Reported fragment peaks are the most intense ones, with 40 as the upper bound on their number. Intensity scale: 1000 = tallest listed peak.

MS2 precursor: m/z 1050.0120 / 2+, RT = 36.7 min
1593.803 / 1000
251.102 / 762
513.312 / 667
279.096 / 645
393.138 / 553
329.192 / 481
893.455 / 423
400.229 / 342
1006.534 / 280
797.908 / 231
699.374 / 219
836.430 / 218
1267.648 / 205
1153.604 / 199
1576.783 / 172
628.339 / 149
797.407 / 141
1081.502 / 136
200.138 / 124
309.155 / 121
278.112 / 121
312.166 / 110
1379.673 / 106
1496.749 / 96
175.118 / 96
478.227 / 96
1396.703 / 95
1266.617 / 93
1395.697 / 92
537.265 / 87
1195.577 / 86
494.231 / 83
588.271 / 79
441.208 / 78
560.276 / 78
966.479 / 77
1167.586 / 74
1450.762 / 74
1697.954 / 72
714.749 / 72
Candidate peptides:
#1 DYNIPTQNFLGHADIAPGR (confidence 0.99)
Modified residues: none
Molecular formula: C93H139N27O29
Calculated mass: 2098.0232 Da
Error: -6.5 ppm
Bond coverage: 16 of 18
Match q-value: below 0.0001
From protein: N-acetylmuramoyl-L-alanine amidase (Fjoh_4944, A5FA27)
Position in protein: 197-215
Protein's organism: Flavobacterium johnsoniae
Neutral mass: 2098.009 Da
Peak annotations:
175.118  y1
329.192  y3
400.229  y4
513.312  y5
628.339  y6
699.374  y7
836.430  y8
893.455  y9
1006.534  y10
1153.604  y11
1267.648  y12
1395.697  y13
1496.749  y14
1593.803  y15
797.407  y15++
279.096  b2
393.138  b3
312.166  y3-NH3
1576.783  y15-NH3
251.102  a2
278.112  YN internal
441.208  PTQN internal
588.271  PTQNF internal
797.908  y15++ isotope
1396.703  y13 isotope

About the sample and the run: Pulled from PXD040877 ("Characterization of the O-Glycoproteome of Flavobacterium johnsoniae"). Organism: Flavobacterium johnsoniae UW101. Sample conditions: strain: UW101; material: soluble fraction; extract: SDS-PAGE gel bands, trypsin digest. Proteins were proteolysed with trypsin. Acquisition was done on Orbitrap Fusion Lumos.